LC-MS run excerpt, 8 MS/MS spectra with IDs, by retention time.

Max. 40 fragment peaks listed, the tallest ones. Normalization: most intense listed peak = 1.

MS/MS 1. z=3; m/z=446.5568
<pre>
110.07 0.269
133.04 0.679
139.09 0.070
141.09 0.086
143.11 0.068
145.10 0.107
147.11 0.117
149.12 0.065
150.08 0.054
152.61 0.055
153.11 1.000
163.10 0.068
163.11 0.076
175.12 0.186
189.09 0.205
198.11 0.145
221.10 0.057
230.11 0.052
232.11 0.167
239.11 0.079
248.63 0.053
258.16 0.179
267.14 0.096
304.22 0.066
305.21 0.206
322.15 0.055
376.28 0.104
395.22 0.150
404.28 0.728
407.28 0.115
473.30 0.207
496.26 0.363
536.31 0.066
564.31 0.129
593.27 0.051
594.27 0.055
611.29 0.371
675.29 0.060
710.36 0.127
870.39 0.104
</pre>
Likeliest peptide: (itraq8)-VC(cam)VDTHM(ox)R (prob. 99%)
Theoretical neutral mass: 1336.6534 Da
Matched peaks:
<pre>
110.07 0.269 "immonium H"
133.04 0.679 "immonium C(cam)"
139.09 0.070 "?"
141.09 0.086 "?"
143.11 0.068 "?"
145.10 0.107 "?"
147.11 0.117 "?"
149.12 0.065 "?"
150.08 0.054 "?"
152.61 0.055 "?"
153.11 1.000 "?"
163.10 0.068 "?"
163.11 0.076 "?"
175.12 0.186 "y1"
189.09 0.205 "?"
198.11 0.145 "y3-CH4SO(2+)"
221.10 0.057 "?"
230.11 0.052 "y3(2+)"
232.11 0.167 "?"
239.11 0.079 "?"
248.63 0.053 "?"
258.16 0.179 "y2-CH4SO"
267.14 0.096 "?"
304.22 0.066 "?"
305.21 0.206 "?"
322.15 0.055 "y2"
376.28 0.104 "a1"
395.22 0.150 "y3-CH4SO"
404.28 0.728 "?"
407.28 0.115 "?"
473.30 0.207 "?"
496.26 0.363 "y4-CH4SO"
536.31 0.066 "a2"
564.31 0.129 "b2"
593.27 0.051 "?"
594.27 0.055 "?"
611.29 0.371 "y5-CH4SO"
675.29 0.060 "y5"
710.36 0.127 "y6-CH4SO"
870.39 0.104 "y7-CH4SO"
</pre>

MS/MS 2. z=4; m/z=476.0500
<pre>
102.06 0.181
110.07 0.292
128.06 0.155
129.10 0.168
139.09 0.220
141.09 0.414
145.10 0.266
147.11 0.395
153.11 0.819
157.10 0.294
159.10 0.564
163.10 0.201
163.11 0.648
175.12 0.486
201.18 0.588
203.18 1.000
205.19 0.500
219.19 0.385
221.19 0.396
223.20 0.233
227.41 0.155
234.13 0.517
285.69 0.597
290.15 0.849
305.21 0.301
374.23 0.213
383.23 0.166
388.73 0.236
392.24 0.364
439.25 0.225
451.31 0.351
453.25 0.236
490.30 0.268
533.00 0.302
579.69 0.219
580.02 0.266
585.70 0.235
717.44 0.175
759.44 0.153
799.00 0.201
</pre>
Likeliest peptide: (itraq8)-SIRDEIK(itraq8)K(itraq8) (prob. 90%)
Theoretical neutral mass: 1900.1874 Da
Protein: Enhancer of mRNA-decapping protein 4 (EDC4, A0A452EYW2)
Matched peaks:
<pre>
102.06 0.181 "immonium E"
110.07 0.292 "?"
128.06 0.155 "?"
129.10 0.168 "?"
139.09 0.220 "?"
141.09 0.414 "?"
145.10 0.266 "?"
147.11 0.395 "?"
153.11 0.819 "?"
157.10 0.294 "?"
159.10 0.564 "?"
163.10 0.201 "?"
163.11 0.648 "?"
175.12 0.486 "?"
201.18 0.588 "?"
203.18 1.000 "?"
205.19 0.500 "?"
219.19 0.385 "?"
221.19 0.396 "?"
223.20 0.233 "?"
227.41 0.155 "?"
234.13 0.517 "?"
285.69 0.597 "?"
290.15 0.849 "?"
305.21 0.301 "?"
374.23 0.213 "?"
383.23 0.166 "?"
388.73 0.236 "b4(2+)"
392.24 0.364 "b1"
439.25 0.225 "?"
451.31 0.351 "y1"
453.25 0.236 "b5(2+)"
490.30 0.268 "?"
533.00 0.302 "?"
579.69 0.219 "?"
580.02 0.266 "?"
585.70 0.235 "?"
717.44 0.175 "b7-NH3(2+)"
759.44 0.153 "b4-NH3"
799.00 0.201 "?"
</pre>

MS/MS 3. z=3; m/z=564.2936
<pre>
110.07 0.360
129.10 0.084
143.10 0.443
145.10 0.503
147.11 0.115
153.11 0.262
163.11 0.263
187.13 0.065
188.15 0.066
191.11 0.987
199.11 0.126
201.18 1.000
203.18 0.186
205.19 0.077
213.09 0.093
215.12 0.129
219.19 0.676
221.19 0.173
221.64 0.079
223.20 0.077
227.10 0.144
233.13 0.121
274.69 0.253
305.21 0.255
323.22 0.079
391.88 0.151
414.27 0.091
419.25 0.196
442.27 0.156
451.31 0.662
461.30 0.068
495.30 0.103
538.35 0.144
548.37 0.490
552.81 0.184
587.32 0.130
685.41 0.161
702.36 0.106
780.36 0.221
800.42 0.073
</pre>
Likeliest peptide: (itraq8)-NC(cam)SNPEFSK(itraq8) (prob. 90%)
Theoretical neutral mass: 1689.8606 Da
Protein: Copine-1 (CPNE1, A0A452G758)
Matched peaks:
<pre>
110.07 0.360 "?"
129.10 0.084 "?"
143.10 0.443 "?"
145.10 0.503 "?"
147.11 0.115 "?"
153.11 0.262 "?"
163.11 0.263 "?"
187.13 0.065 "?"
188.15 0.066 "?"
191.11 0.987 "?"
199.11 0.126 "?"
201.18 1.000 "?"
203.18 0.186 "?"
205.19 0.077 "?"
213.09 0.093 "?"
215.12 0.129 "?"
219.19 0.676 "?"
221.19 0.173 "?"
221.64 0.079 "?"
223.20 0.077 "?"
227.10 0.144 "?"
233.13 0.121 "?"
274.69 0.253 "?"
305.21 0.255 "?"
323.22 0.079 "?"
391.88 0.151 "?"
414.27 0.091 "?"
419.25 0.196 "b1"
442.27 0.156 "?"
451.31 0.662 "y1"
461.30 0.068 "?"
495.30 0.103 "?"
538.35 0.144 "y2"
548.37 0.490 "?"
552.81 0.184 "?"
587.32 0.130 "?"
685.41 0.161 "y3"
702.36 0.106 "?"
780.36 0.221 "b4"
800.42 0.073 "?"
</pre>

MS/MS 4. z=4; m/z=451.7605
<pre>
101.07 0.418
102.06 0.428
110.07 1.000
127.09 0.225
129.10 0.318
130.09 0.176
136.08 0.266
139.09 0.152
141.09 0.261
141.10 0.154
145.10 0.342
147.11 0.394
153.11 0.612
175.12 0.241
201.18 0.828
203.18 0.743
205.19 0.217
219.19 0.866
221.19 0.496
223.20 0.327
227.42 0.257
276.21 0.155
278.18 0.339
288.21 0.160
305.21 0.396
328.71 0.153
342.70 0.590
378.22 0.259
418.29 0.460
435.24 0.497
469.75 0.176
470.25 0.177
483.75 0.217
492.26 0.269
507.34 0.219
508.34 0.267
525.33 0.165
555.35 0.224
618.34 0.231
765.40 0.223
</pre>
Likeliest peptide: (itraq8)-LHEANNELQK(itraq8) (prob. 95%)
Theoretical neutral mass: 1803.0100 Da
Matched peaks:
<pre>
101.07 0.418 "immonium Q"
102.06 0.428 "immonium E"
110.07 1.000 "immonium H"
127.09 0.225 "?"
129.10 0.318 "?"
130.09 0.176 "?"
136.08 0.266 "?"
139.09 0.152 "?"
141.09 0.261 "?"
141.10 0.154 "?"
145.10 0.342 "?"
147.11 0.394 "?"
153.11 0.612 "?"
175.12 0.241 "?"
201.18 0.828 "?"
203.18 0.743 "?"
205.19 0.217 "?"
219.19 0.866 "?"
221.19 0.496 "?"
223.20 0.327 "?"
227.42 0.257 "?"
276.21 0.155 "?"
278.18 0.339 "b2(2+)"
288.21 0.160 "?"
305.21 0.396 "?"
328.71 0.153 "?"
342.70 0.590 "b3(2+)"
378.22 0.259 "b4(2+)"
418.29 0.460 "b1"
435.24 0.497 "b5(2+)"
469.75 0.176 "?"
470.25 0.177 "?"
483.75 0.217 "b6-NH3(2+)"
492.26 0.269 "b6(2+)"
507.34 0.219 "?"
508.34 0.267 "?"
525.33 0.165 "?"
555.35 0.224 "b2"
618.34 0.231 "?"
765.40 0.223 "?"
</pre>

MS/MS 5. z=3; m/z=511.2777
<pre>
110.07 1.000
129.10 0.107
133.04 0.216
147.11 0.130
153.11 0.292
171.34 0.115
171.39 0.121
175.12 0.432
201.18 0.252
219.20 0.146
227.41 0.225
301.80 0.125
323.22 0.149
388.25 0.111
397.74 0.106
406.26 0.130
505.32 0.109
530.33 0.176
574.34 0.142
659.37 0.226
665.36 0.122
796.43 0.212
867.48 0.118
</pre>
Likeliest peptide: (itraq8)-TVC(cam)AHEELLR (prob. 99%)
Theoretical neutral mass: 1530.8131 Da
Protein: Microfibril associated protein 2 (MFAP2, A0A452F4U8)
Matched peaks:
<pre>
110.07 1.000 "immonium H"
129.10 0.107 "?"
133.04 0.216 "immonium C(cam)"
147.11 0.130 "?"
153.11 0.292 "?"
171.34 0.115 "?"
171.39 0.121 "?"
175.12 0.432 "y1"
201.18 0.252 "?"
219.20 0.146 "?"
227.41 0.225 "?"
301.80 0.125 "?"
323.22 0.149 "?"
388.25 0.111 "?"
397.74 0.106 "?"
406.26 0.130 "b1"
505.32 0.109 "b2"
530.33 0.176 "y4"
574.34 0.142 "?"
659.37 0.226 "y5"
665.36 0.122 "b3"
796.43 0.212 "y6"
867.48 0.118 "y7"
</pre>

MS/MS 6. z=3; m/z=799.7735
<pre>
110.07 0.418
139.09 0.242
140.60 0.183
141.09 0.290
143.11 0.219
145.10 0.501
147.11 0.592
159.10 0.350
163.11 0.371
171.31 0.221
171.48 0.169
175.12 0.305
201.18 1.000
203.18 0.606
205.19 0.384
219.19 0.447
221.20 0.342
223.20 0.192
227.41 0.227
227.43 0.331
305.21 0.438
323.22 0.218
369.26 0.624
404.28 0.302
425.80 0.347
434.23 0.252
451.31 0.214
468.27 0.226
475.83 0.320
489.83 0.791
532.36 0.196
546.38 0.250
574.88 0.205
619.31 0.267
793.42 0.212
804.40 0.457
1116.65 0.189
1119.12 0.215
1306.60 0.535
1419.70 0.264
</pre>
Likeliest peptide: (itraq8)-K(itraq8)LQLGTSQEGQGQTASR (prob. 90%)
Theoretical neutral mass: 2396.3233 Da
Protein: calcium/calmodulin-dependent protein kinase (CAMK1, A0A452F3K8)
Matched peaks:
<pre>
110.07 0.418 "?"
139.09 0.242 "?"
140.60 0.183 "?"
141.09 0.290 "?"
143.11 0.219 "?"
145.10 0.501 "?"
147.11 0.592 "?"
159.10 0.350 "?"
163.11 0.371 "?"
171.31 0.221 "?"
171.48 0.169 "?"
175.12 0.305 "y1"
201.18 1.000 "?"
203.18 0.606 "?"
205.19 0.384 "?"
219.19 0.447 "?"
221.20 0.342 "?"
223.20 0.192 "?"
227.41 0.227 "?"
227.43 0.331 "?"
305.21 0.438 "?"
323.22 0.218 "?"
369.26 0.624 "b1(2+)"
404.28 0.302 "?"
425.80 0.347 "b2(2+)"
434.23 0.252 "y4"
451.31 0.214 "?"
468.27 0.226 "?"
475.83 0.320 "?"
489.83 0.791 "b3(2+)"
532.36 0.196 "?"
546.38 0.250 "b4(2+)"
574.88 0.205 "b5(2+)"
619.31 0.267 "y6"
793.42 0.212 "?"
804.40 0.457 "y8"
1116.65 0.189 "?"
1119.12 0.215 "?"
1306.60 0.535 "y13"
1419.70 0.264 "y14"
</pre>

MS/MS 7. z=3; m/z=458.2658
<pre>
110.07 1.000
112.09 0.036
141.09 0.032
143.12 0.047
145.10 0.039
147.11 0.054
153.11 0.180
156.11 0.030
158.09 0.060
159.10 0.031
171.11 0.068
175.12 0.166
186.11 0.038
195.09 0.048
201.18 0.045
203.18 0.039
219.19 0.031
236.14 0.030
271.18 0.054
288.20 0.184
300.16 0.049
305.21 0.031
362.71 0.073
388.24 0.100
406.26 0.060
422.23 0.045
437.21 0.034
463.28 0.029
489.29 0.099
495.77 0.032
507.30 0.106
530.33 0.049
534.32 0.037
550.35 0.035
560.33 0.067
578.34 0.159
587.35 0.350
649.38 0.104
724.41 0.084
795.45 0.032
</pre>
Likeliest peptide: (itraq8)-TTAAHGLELR (prob. 99%)
Theoretical neutral mass: 1371.7777 Da
Protein: Asparagine synthetase [glutamine-hydrolyzing] (ASNS, A0A452EJD8)
Matched peaks:
<pre>
110.07 1.000 "immonium H"
112.09 0.036 "immonium R-NH3"
141.09 0.032 "?"
143.12 0.047 "internal GL-CO"
145.10 0.039 "?"
147.11 0.054 "?"
153.11 0.180 "?"
156.11 0.030 "?"
158.09 0.060 "y1-NH3"
159.10 0.031 "?"
171.11 0.068 "internal GL"
175.12 0.166 "y1"
186.11 0.038 "?"
195.09 0.048 "internal HG"
201.18 0.045 "?"
203.18 0.039 "?"
219.19 0.031 "?"
236.14 0.030 "?"
271.18 0.054 "y2-NH3"
288.20 0.184 "y2"
300.16 0.049 "internal GLE"
305.21 0.031 "?"
362.71 0.073 "y6(2+)"
388.24 0.100 "?"
406.26 0.060 "b1"
422.23 0.045 "b6(2+)"
437.21 0.034 "internal HGLE"
463.28 0.029 "?"
489.29 0.099 "b2-H2O"
495.77 0.032 "?"
507.30 0.106 "b2"
530.33 0.049 "y4"
534.32 0.037 "?"
550.35 0.035 "a3"
560.33 0.067 "b3-H2O"
578.34 0.159 "b3"
587.35 0.350 "y5"
649.38 0.104 "b4"
724.41 0.084 "y6"
795.45 0.032 "y7"
</pre>

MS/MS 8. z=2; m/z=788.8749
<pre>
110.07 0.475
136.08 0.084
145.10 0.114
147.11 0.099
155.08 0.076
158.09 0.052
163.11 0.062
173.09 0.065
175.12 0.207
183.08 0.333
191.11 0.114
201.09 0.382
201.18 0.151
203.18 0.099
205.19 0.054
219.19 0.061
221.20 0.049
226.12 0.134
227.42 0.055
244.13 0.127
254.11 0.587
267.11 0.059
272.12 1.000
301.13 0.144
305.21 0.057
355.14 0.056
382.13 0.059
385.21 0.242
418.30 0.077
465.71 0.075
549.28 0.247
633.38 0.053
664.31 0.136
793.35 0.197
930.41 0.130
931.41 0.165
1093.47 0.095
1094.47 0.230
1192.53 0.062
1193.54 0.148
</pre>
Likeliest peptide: (ac)-GTALVYHEDMTAAR (prob. 99%)
Theoretical neutral mass: 1575.7351 Da
Matched peaks:
<pre>
110.07 0.475 "immonium H"
136.08 0.084 "immonium Y"
145.10 0.114 "?"
147.11 0.099 "?"
155.08 0.076 "?"
158.09 0.052 "y1-NH3"
163.11 0.062 "?"
173.09 0.065 "a2"
175.12 0.207 "y1"
183.08 0.333 "b2-H2O"
191.11 0.114 "?"
201.09 0.382 "b2"
201.18 0.151 "?"
203.18 0.099 "?"
205.19 0.054 "?"
219.19 0.061 "?"
221.20 0.049 "?"
226.12 0.134 "?"
227.42 0.055 "?"
244.13 0.127 "a3"
254.11 0.587 "b3-H2O"
267.11 0.059 "internal HE"
272.12 1.000 "b3"
301.13 0.144 "internal YH"
305.21 0.057 "?"
355.14 0.056 "?"
382.13 0.059 "internal HED"
385.21 0.242 "b4"
418.30 0.077 "?"
465.71 0.075 "y8(2+)"
549.28 0.247 "y5"
633.38 0.053 "?"
664.31 0.136 "y6"
793.35 0.197 "y7"
930.41 0.130 "y8"
931.41 0.165 "?"
1093.47 0.095 "y9"
1094.47 0.230 "?"
1192.53 0.062 "y10"
1193.54 0.148 "?"
</pre>

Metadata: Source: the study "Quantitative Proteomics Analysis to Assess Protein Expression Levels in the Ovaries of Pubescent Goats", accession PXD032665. organism=Capra hircus. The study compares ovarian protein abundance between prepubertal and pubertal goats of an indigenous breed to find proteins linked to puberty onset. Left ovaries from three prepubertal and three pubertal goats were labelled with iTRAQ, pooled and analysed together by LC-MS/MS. Experimental condition: strain: Anhui white goat; material: ovary; itraq mix: prepubertal and pubertal ovaries. Proteolysis: trypsin. Spectra were acquired on Q Exactive HF.